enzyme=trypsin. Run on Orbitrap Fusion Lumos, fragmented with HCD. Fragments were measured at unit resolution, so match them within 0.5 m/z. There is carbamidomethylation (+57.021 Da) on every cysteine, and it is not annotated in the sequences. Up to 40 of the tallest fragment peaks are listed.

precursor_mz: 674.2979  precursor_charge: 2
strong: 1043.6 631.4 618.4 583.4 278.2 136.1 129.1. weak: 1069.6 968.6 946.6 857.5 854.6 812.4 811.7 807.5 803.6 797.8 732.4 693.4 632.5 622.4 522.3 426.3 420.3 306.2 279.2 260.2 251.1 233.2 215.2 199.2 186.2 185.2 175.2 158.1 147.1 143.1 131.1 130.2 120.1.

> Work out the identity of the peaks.
147.1: y1 +K
260.2: y2 +L
420.3: y3 +C
583.4: y4 +Y
968.6: y8
1069.6: y9 +T
129.1: y1-H2O
251.1: a2

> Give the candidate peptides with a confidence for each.
  YDTGDNVYCLK | 0.99

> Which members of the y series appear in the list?
y1, y2, y3, y4, y8 and y9.

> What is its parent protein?
C-type lectin domain-containing protein (A0A913Y3K9), residues 504 to 514 (not unique: other genes encoding it, 3).

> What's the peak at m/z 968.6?
The ion y8 accounts for m/z 968.6: the last 8 residues (GDNVYCLK), charge 1+.

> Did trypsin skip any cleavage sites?
Zero.